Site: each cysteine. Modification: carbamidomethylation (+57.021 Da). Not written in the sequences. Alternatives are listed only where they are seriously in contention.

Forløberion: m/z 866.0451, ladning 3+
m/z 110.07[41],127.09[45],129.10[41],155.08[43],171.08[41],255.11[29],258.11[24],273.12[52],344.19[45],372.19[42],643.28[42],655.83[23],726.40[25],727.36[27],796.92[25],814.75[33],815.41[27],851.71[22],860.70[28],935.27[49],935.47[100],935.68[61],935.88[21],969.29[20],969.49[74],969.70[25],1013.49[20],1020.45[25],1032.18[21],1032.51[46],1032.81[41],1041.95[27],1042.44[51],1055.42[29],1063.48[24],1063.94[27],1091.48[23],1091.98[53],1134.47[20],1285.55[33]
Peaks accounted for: no assignments
Suggested sequence: unassigned

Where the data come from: Species in the dataset: Anolis carolinensis and Pogona vitticeps. Tissue lysed in urea/thiourea/CHAPSO/DTT at 70 °C, homogenized, reduced, alkylated, SP3 bead cleanup, trypsin/LysC digestion, SPE; nano-LC Ultimate 3000 with Orbitrap Exploris 480 and FAIMS. Recorded for this sample: material: back skin. The peptides result from digestion with trypsin. Instrument and fragmentation method: Orbitrap Exploris 480, HCD.